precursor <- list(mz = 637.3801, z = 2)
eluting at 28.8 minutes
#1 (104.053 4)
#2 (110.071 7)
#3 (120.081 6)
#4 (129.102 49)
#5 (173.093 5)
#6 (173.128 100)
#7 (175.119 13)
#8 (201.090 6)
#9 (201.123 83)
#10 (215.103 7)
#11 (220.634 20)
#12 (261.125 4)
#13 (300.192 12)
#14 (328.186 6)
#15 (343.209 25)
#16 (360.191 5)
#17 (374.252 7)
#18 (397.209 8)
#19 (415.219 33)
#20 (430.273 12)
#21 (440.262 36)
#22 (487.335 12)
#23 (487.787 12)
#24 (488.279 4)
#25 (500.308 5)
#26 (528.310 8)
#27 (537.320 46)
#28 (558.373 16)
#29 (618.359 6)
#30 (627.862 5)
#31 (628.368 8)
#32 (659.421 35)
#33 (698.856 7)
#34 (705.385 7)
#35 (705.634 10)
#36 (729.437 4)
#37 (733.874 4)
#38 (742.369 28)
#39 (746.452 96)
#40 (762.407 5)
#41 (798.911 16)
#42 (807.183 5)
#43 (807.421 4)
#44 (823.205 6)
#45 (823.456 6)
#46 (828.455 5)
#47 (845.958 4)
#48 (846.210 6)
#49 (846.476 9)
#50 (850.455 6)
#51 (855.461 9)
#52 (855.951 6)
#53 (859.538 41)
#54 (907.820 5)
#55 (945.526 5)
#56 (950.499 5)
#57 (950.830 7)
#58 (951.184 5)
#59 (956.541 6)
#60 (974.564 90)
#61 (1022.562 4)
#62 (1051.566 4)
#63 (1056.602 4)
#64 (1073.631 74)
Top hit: SIVDLSTALARK, 0.99
PTMs: none | Calculated mass: 1272.7402 Da | Matched intensity: 69% | Bonds covered: 8 of 11 | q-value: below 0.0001
Fragment assignments: 129.102: y1-18, 173.093: internal TA, 173.128: a2, 201.123: b2, 215.103: internal VD, 300.192: b3, 328.186: internal IVD, 374.252: y3, 397.209: b4-18, 415.219: b4, 430.273: y8^2, 487.335: y4, 487.787: y9^2, 537.320: y10^2, 558.373: y5, 628.368: parent-18^2, 659.421: y6, 746.452: y7, 859.538: y8, 974.564: y9, 1056.602: y10-17, 1073.631: y10

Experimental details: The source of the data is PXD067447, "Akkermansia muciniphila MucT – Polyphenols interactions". The sample was prepared from Akkermansia muciniphila ATCC BAA-835. The sample: strain: MucT (ATCC BAA-835); material: cells; medium: basal medium; treatment: vehicle control; time: 12 h. Digestion of the proteins employed trypsin. Spectra were recorded on Orbitrap Exploris 480 using HCD fragmentation.